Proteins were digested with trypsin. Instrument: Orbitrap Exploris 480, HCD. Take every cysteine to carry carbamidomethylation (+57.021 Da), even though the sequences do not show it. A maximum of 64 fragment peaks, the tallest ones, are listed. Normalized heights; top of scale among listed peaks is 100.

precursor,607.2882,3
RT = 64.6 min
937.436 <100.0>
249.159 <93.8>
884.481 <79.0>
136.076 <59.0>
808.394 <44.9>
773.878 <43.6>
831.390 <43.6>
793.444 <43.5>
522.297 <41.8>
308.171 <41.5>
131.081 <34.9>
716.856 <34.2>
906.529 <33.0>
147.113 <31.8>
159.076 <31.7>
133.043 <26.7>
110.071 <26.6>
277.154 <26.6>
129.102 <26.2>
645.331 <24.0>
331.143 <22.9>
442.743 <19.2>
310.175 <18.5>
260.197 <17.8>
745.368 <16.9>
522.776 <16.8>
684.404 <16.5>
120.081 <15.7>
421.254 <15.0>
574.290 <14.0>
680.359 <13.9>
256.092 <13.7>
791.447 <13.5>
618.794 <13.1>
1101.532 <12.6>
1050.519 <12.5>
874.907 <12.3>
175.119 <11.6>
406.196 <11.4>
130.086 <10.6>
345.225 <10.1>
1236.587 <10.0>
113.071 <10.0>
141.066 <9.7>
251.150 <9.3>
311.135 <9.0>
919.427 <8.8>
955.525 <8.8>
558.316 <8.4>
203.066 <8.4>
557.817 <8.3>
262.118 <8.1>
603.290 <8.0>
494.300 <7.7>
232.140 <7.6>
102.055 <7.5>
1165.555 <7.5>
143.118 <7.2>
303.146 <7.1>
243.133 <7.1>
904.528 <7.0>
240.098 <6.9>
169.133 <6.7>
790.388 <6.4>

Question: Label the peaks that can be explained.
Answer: 102.055: Imm-E | 120.081: Imm-F | 129.102: y1-H2O | 130.086: y1-NH3 | 131.081: a2 | 141.066: b2-H2O | 147.113: y1 | 159.076: b2 | 256.092: b3-H2O | 260.197: y2 | 618.794: y10(2+) | 716.856: y12(2+) | 745.368: y13(2+) | 773.878: y14(2+) | 831.390: y15(2+) | 874.907: y16(2+) | 1050.519: y8 | 1165.555: y9 | 1236.587: y10

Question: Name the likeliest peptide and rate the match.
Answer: ASN(+0.98)GGPVADFDRNEELK
Assignment confidence: 0.99

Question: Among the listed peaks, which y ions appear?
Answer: y1, y2, y8, y9, y10, y12, y13, y14, y15 and y16.

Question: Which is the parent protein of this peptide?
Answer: Pyruvate dehydrogenase E1 component subunit alpha (pdhA, Q1MH34, Rhizobium johnstonii), residues 22 to 38 (not unique: other genes encoding it, 1).